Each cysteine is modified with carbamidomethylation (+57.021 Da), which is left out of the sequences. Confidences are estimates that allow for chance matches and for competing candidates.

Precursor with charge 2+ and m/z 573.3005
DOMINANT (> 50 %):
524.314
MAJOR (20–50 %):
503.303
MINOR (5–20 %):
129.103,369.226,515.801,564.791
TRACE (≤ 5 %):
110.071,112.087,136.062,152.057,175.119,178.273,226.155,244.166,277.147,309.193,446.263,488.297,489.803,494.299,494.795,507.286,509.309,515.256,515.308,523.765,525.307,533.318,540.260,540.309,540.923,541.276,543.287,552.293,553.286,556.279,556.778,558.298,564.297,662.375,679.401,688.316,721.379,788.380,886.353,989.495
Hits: unidentified

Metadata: Species in the dataset: Saccharomyces cerevisiae and Homo sapiens. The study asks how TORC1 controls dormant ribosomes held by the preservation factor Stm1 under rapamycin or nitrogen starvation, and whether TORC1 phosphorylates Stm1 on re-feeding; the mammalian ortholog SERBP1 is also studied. The sample: extract: phosphopeptides (Fe(III)-IMAC enrichment). The peptides were measured on Orbitrap Fusion Lumos.